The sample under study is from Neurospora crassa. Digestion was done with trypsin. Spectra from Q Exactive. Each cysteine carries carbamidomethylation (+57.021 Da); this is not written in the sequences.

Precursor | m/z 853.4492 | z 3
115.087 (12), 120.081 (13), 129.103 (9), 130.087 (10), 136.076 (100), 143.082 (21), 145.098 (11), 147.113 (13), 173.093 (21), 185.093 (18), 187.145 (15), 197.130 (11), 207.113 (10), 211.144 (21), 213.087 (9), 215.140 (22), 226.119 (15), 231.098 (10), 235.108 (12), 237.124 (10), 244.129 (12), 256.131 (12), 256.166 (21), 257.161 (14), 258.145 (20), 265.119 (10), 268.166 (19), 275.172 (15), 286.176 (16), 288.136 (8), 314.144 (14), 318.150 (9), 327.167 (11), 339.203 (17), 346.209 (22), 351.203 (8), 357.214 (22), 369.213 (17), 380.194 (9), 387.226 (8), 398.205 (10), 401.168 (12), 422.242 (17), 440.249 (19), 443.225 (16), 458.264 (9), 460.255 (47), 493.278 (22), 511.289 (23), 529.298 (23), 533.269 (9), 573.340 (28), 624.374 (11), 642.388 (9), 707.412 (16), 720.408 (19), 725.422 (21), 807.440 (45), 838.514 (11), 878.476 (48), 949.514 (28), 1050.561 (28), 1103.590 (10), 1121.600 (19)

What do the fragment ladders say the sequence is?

With a charge of 3+, the precursor at m/z 853.4492 amounts to 2557.326 Da as a neutral molecule.

The y series is read from the C-terminus and starts from water plus a proton (19.018):
y1 147.113: +128.095 = K
y2 275.172: +128.059 = Q
y3 346.209: +71.037 = A
y4 460.255: +114.046 = N
y5 573.340: +113.085 = L/I
y6 720.408: +147.068 = F
y7 807.440: +87.032 = S
y8 878.476: +71.036 = A
y9 949.514: +71.038 = A
y10 1050.561: +101.047 = T
y11 1121.600: +71.039 = A
From the final y ion to the full peptide (MH+): 1436.73 = a stretch of undetermined residues

b ladder (N-terminus first), start = proton (1.007):
b2 143.082: +142.075 = tentatively A + A
b3 256.166: +113.084 = L/I
b4 357.214: +101.048 = T
b5 458.264: +101.050 = T
b6 529.298: +71.034 = A
b7 642.388: +113.090 = L/I

b 642.388 plus y 1121.600 differs from the neutral mass plus two protons by 795.35 = a stretch of undetermined residues

These steps get as far as <gap 142.075>LTTAL<gap 795.35>ATAASFLNAQK, leaving the gaps open. Mass does not tell L from I, so L stands for either.

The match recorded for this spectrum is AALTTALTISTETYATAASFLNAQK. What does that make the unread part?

142.075 Da is AA, whose residues add up to 142.074.
795.35 Da is TISTETY, whose residues add up to 795.365.
Calculated mass 2557.328 Da; observed 2557.326 Da.

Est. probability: 0.99
Annotated peaks: 115.087: a2+, 120.081: immonium F, 129.103: y1-H2O+, 130.087: y1-NH3+, 136.076: immonium Y, 143.082: b2+, 145.098: internal TA-CO, 147.113: y1+, 173.093: internal TA, 187.145: internal LT-CO, 197.130: internal LT-H2O, 207.113: internal YA-CO, 213.087: internal TE-H2O, 215.140: internal LT, 226.119: internal ATA-H2O, 231.098: internal TE, 235.108: internal YA, 237.124: internal TY-CO, 244.129: internal ATA, 256.166: b3+, 257.161: y2-H2O+, 258.145: y2-NH3+, 265.119: internal TY, 268.166: internal ALT-H2O, 275.172: y2+, 286.176: internal ALT, 339.203: b4-H2O+, 346.209: y3+, 357.214: b4+, 387.226: internal ALTT, 440.249: b5-H2O+, 443.225: y4-NH3+, 458.264: b5+, 460.255: y4+, 511.289: b6-H2O+, 529.298: b6+, 573.340: y5+, 624.374: b7-H2O+, 642.388: b7+, 720.408: y6+, 725.422: b8-H2O+, 807.440: y7+, 838.514: b9-H2O+, 878.476: y8+, 949.514: y9+, 1050.561: y10+, 1103.590: y11-H2O+, 1121.600: y11+